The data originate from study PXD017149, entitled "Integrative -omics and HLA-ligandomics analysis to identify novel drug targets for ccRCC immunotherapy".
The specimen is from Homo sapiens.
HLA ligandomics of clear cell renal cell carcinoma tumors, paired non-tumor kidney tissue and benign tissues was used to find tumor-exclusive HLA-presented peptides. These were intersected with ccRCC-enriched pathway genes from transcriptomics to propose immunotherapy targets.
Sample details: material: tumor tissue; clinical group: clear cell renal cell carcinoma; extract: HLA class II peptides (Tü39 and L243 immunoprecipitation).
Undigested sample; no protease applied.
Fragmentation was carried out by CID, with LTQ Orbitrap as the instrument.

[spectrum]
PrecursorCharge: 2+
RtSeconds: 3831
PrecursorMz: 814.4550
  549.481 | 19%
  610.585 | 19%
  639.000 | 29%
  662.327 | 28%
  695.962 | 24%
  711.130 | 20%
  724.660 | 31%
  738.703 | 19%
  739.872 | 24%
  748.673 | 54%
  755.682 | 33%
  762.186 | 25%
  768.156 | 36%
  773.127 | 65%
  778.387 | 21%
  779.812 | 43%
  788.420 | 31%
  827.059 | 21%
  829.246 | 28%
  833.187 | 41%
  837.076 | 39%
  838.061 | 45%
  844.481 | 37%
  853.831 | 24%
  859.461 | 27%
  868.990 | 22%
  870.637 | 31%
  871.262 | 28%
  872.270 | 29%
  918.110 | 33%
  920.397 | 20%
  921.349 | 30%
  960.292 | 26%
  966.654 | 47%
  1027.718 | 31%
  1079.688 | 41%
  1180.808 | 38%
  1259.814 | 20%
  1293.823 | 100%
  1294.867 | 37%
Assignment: GVIVKINNQLTLDSN
Est. probability: 60%
Annotated peaks:
| m/z | ion |
|---|---|
| 662.327 | y6 |
| 1079.688 | b10 |
| 1293.823 | b12 |